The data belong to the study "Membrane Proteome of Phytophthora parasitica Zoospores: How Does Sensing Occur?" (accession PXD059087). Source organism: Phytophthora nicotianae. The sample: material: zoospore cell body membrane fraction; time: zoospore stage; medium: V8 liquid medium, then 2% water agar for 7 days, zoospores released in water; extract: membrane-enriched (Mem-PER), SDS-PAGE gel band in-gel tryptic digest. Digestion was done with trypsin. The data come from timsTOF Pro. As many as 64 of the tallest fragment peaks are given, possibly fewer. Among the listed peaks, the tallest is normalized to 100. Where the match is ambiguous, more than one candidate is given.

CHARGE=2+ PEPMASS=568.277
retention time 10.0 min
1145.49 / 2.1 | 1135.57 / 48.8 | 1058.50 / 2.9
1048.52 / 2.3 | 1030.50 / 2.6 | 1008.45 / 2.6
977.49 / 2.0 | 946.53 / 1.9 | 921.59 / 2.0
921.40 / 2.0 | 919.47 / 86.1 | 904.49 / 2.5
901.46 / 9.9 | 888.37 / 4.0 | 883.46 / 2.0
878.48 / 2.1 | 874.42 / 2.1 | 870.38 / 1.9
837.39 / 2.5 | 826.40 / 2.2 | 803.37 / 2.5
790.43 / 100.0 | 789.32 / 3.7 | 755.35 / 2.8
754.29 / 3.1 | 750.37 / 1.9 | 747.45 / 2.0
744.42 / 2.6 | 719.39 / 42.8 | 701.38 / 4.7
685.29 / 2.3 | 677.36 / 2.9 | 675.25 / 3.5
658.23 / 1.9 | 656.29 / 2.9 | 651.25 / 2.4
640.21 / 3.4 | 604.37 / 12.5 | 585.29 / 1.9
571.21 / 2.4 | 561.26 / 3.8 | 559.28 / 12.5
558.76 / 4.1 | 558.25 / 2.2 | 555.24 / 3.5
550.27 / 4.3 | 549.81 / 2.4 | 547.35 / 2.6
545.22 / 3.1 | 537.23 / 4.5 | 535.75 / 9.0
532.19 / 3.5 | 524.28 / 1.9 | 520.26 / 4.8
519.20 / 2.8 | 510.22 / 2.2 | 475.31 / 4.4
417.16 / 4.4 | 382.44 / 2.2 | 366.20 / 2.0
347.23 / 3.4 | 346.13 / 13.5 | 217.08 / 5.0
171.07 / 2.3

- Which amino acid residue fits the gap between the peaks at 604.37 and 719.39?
  That is a gap of 115.02, so it matches aspartate (D) (residue mass 115.03).

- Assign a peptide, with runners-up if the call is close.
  {"SEEADGSIVTK": "secure, 99%"}

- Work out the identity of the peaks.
  347.23 y3, 547.35 y5, 604.37 y6, 719.39 y7, 790.43 y8, 919.47 y9, 1048.52 y10, 217.08 b2, 346.13 b3, 417.16 b4, 532.19 b5, 789.32 b8, 701.38 y7-H2O, 901.46 y9-H2O, 1030.50 y10-H2O, 571.21 b6-H2O, 658.23 b7-H2O, 870.38 b9-H2O, 559.28 precursor-H2O(2+)

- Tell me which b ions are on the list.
  b2, b3, b4, b5 and b8.

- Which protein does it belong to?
  ABC transporter domain-containing protein (L917_20474, W2K0P8), residues 26 to 36 (shared; other genes: 1).

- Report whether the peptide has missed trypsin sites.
  Missed sites: 0.